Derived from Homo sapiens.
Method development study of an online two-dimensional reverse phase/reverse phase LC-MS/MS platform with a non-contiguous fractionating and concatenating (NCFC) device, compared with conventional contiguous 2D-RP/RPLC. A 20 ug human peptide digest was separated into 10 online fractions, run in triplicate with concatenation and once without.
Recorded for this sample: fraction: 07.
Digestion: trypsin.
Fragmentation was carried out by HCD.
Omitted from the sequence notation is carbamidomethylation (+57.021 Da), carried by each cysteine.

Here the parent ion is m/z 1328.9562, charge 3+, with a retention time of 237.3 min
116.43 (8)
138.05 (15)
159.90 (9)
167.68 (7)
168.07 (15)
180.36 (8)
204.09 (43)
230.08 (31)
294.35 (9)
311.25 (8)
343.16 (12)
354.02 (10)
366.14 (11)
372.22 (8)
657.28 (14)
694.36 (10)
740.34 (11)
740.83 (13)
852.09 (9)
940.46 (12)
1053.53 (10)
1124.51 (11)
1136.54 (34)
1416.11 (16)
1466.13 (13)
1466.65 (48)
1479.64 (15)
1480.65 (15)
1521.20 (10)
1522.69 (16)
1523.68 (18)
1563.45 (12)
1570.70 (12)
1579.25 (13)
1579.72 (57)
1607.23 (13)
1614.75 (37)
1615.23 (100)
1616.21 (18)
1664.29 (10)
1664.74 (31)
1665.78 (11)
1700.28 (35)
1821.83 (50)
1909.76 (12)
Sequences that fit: {"NDINEAVALLTN(deam)ERPGLDYGGYEPMDSGGGPSPGPGGGPR": 0.85}
Calculated mass: 3983.8232 Da
Precursor error: +5.9 ppm
From protein: Ubiquitin carboxyl-terminal hydrolase 24 (USP24, Q9UPU5)
Taxon: Homo sapiens
Observed mass: 3983.847 Da
Order taken from the database: N1-D2, N4-E5, N12-E23, P24-D26, S27-S32, P33-R40
What each peak is:
- 230.08: b2
- 343.16: b3
- 657.28: b6
- 694.36: y8
- 740.34: y17^2+
- 940.46: b9
- 1053.53: b10
- 1136.54: y14
- 1416.11: y29^2+
- 1466.65: y30^2+
- 1479.64: y17
- 1480.65: y17 13C
- 1570.70: y32-H2O^2+
- 1579.72: y32^2+
- 1615.23: y33^2+
- 1664.74: y34^2+
- 1700.28: y35^2+
- 1821.83: y37^2+